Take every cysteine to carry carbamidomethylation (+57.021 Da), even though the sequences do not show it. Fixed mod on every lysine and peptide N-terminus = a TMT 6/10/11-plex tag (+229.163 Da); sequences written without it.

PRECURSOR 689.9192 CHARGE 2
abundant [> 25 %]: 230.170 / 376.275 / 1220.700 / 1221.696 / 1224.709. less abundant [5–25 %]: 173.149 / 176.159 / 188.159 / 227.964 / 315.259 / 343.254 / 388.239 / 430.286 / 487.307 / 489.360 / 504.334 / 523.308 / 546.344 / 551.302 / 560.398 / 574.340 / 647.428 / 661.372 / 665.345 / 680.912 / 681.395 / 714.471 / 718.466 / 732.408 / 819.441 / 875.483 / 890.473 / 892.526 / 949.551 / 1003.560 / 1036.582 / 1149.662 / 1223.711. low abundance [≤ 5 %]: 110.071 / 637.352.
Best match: LSGSSASALK (99%)
PTMs: only the fixed ones; Chemical formula: C54[13C]8H109N13[15N]2O19; Mass error: +0.4 ppm; Explained intensity: 58%; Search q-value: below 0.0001
Interpreted peaks:
| m/z | ion |
|---|---|
| 230.170 | whole tag |
| 315.259 | a1 |
| 343.254 | b1 |
| 376.275 | y1 |
| 430.286 | b2 |
| 487.307 | b3 |
| 489.360 | y2 |
| 546.344 | a4 |
| 560.398 | y3 |
| 574.340 | b4 |
| 647.428 | y4 |
| 661.372 | b5 |
| 680.912 | p-H2O++ |
| 718.466 | y5 |
| 732.408 | b6 |
| 819.441 | b7 |
| 890.473 | b8 |
| 892.526 | y7 |
| 949.551 | y8 |
| 1003.560 | b9 |
| 1036.582 | y9 |

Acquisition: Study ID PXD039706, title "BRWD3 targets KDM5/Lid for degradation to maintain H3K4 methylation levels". Origin (species): Drosophila melanogaster. Recorded for this sample: material: embryos; time: 18-24 h after egg laying; extract: anti-HA immunoprecipitation; mixed conditions: BRWD3-HA IP and Oregon-R control IP, 3 replicates each. Protease for the digest: trypsin. The instrument in this experiment was Orbitrap Fusion; ions were fragmented by HCD.